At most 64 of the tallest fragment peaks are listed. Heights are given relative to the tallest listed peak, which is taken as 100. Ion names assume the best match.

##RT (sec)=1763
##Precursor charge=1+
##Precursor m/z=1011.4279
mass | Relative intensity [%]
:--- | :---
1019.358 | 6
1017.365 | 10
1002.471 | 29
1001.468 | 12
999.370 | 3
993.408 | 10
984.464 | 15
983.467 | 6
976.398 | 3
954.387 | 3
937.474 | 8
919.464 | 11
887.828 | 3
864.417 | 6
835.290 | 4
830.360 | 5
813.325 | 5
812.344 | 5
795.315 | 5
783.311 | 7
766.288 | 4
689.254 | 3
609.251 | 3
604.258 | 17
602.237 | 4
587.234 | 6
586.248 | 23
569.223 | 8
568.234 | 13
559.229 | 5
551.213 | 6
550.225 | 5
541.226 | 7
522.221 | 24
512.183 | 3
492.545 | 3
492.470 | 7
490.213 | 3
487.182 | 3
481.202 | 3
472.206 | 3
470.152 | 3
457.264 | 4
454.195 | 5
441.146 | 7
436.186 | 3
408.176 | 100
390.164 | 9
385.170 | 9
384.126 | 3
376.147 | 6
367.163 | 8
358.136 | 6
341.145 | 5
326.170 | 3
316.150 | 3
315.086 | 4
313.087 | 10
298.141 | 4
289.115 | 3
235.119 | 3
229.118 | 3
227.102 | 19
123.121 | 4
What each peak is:
408.176,y3
522.221,y4
609.251,y5
783.311,y7
229.118,b2
316.150,b3
490.213,b5
604.258,b6
830.360,b8
390.164,y3-H2O
766.288,y7-NH3
385.170,b4-H2O
472.206,b5-H2O
586.248,b6-H2O
587.234,b6-NH3
812.344,b8-H2O
813.325,b8-NH3
993.408,parent-H2O
227.102,int. PE
289.115,int. SSN
341.145,int. NPE
376.147,int. SSSN
Putative IDs: {"EVSSSNPEY": "confident"}
PTMs: none; Formula: C42H62N10O19; Monoisotopic mass: 1010.4193 Da; Error: +1.3 ppm; Cleavages seen: 6 of 8; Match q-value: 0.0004; Protein: B-cell receptor CD22 (CD22, P20273); Protein positions: 266-274; Stretches of unproven order: E1-V2, P7-E8

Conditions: The sample analysed here came from Homo sapiens. The sample: strain: C1R.B*35:01; material: B-lymphoblastoid cells; genotype: transfected with HLA-B*35:01; treatment: uninfected; extract: HLA class I peptides immunopurified with W6/32 antibody; fraction: pool 5. Sample preparation did not include digestion with a protease. The measurements were made on Q Exactive.